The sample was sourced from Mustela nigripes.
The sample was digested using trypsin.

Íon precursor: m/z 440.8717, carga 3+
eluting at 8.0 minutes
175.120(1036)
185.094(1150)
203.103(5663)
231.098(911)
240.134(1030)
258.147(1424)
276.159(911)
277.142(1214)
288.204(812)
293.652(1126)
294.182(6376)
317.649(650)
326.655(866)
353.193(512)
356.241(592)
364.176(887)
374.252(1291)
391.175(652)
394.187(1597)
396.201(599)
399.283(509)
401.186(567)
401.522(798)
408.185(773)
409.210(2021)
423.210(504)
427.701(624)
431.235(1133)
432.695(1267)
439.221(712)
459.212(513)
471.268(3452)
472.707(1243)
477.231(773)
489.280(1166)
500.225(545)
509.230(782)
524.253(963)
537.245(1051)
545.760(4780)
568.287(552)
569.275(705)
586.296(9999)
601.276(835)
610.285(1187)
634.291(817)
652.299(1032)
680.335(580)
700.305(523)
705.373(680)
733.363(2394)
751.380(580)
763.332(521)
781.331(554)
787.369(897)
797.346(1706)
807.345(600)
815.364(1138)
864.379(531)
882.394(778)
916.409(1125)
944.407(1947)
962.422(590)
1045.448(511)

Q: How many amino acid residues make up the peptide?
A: 10 amino acid residues.

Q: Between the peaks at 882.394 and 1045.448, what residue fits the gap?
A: The gap amounts to 163.054; the matching residue is tyrosine (Y) at residue mass 163.063.

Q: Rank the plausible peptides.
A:
  TEHRPC[Carbamidomethyl]TYEK (prob. 99%)

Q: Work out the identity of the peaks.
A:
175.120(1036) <?>
185.094(1150) <?>
203.103(5663) <a(2)>
231.098(911) <b(2)>
240.134(1030) <?>
258.147(1424) <y(2)-18>
276.159(911) <y(2)>
277.142(1214) <?>
288.204(812) <?>
293.652(1126) <?>
294.182(6376) <?>
317.649(650) <?>
326.655(866) <?>
353.193(512) <?>
356.241(592) <?>
364.176(887) <y(8)(3+)>
374.252(1291) <?>
391.175(652) <b(6)(2+)>
394.187(1597) <?>
396.201(599) <?>
399.283(509) <?>
401.186(567) <?>
401.522(798) <?>
408.185(773) <?>
409.210(2021) <?>
423.210(504) <internal EHR>
427.701(624) <?>
431.235(1133) <?>
432.695(1267) <b(7)-18(2+)>
439.221(712) <y(3)>
459.212(513) <?>
471.268(3452) <?>
472.707(1243) <?>
477.231(773) <y(7)(2+)>
489.280(1166) <?>
500.225(545) <?>
509.230(782) <?>
524.253(963) <b(4)>
537.245(1051) <y(8)-17(2+)>
545.760(4780) <y(8)(2+)>
568.287(552) <?>
569.275(705) <?>
586.296(9999) <?>
601.276(835) <y(9)-18(2+)>
610.285(1187) <y(9)(2+)>
634.291(817) <?>
652.299(1032) <?>
680.335(580) <?>
700.305(523) <y(5)>
705.373(680) <?>
733.363(2394) <?>
751.380(580) <?>
763.332(521) <b(6)-18>
781.331(554) <b(6)>
787.369(897) <?>
797.346(1706) <y(6)>
807.345(600) <?>
815.364(1138) <?>
864.379(531) <b(7)-18>
882.394(778) <b(7)>
916.409(1125) <?>
944.407(1947) <?>
962.422(590) <?>
1045.448(511) <b(8)>